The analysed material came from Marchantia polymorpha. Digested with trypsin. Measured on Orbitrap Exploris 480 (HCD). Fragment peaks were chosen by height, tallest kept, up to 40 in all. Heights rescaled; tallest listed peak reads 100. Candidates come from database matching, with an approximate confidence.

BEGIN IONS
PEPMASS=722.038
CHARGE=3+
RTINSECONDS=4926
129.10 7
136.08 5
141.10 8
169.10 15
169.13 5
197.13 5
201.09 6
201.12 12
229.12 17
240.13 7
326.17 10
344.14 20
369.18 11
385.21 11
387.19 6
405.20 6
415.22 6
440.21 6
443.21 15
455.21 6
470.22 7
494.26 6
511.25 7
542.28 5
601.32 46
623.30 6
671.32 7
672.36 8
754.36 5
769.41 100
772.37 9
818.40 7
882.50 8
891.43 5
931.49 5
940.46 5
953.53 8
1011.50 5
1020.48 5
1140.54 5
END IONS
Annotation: y7 (769.41); y5 (601.32); b3 (344.14); b2 (229.12); internal PA (169.10); b4 (443.21); a2 (201.12); y7^2 (385.21); internal PAAE (369.18); internal PVE (326.17); b7 (772.37); y8 (882.50); y6 (672.36); internal PA-CO (141.10); y9 (953.53); y1-H2O (129.10); internal PAAEAA (511.25); b6 (671.32); internal PAA (240.13); a4 (415.22); internal AE (201.09); internal PAAEA (440.21); internal PAPVEE (623.30); internal PAPVE (494.26); internal PVEE (455.21); y3 (405.20); y3-H2O (387.19); internal PV-CO (169.13); b9 (940.46); b11 (1140.54); b10 (1011.50); b5 (542.28); b7-H2O (754.36); internal PV (197.13)
Proposed sequence: VEDVVETPAAEAAIPAPVEEK
Confidence in the match: 0.99
Other possibilities: none found
Modifications: none
Elemental formula: C95H154N22O35
Share of listed intensity explained: 92%
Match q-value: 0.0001
Organism: Marchantia polymorpha
Observed mass: 2163.092 Da
Order not fixed by the main ion series: V1-E2, P8-A9, P17-V18, E19-K21